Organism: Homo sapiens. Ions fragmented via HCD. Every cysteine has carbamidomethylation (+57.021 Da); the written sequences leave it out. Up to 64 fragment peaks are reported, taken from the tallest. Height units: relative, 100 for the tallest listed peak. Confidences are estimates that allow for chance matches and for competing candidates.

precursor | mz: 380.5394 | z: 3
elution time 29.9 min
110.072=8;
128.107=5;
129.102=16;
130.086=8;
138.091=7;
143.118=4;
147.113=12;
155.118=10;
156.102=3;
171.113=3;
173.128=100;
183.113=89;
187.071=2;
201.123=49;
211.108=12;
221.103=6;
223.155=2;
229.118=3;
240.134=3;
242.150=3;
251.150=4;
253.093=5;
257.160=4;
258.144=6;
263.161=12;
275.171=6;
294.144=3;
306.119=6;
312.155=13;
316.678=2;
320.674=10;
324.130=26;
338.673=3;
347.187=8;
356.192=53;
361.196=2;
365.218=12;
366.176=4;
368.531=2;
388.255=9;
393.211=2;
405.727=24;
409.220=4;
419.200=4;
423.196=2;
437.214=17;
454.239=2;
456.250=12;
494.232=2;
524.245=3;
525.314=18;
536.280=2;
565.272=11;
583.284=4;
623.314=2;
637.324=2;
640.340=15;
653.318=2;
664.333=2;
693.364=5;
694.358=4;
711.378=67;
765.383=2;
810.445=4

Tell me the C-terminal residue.
Lysine, written K.

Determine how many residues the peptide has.
It has 10 residues.

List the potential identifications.
EVTVADHIQK
Estimated probability: 99%

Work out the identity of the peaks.
711.378  y6
356.192  y6 2+
201.123  a2
324.130  int. ADH
405.727  y7 2+
525.314  y4
437.214  int. ADHI
129.102  y1-H2O
640.340  y5
312.155  b3-H2O
263.161  y4 2+
456.250  y8 2+
147.113  y1
211.108  b2-H2O
320.674  y5 2+
388.255  y3
347.187  y6-H2O 2+
130.086  y1-NH3
110.072  Imm-H
138.091  y2 2+
275.171  y2
258.144  y2-NH3
253.093  int. DH
693.364  y6-H2O
810.445  y7
366.176  int. DHI
251.150  int. HI
143.118  int. VA-CO
257.160  y2-H2O
171.113  int. VA
229.118  b2
242.150  int. IQ
623.314  y5-NH3
223.155  int. HI-CO
494.232  int. DHIQ
423.196  int. VADH
187.071  int. AD

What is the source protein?
Coatomer subunit gamma-1 (COPG1, Q9Y678), residues 757 to 766.

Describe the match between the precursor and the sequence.
The error is -1.6 ppm, given a calculated m/z of 380.5400.

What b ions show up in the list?
b2.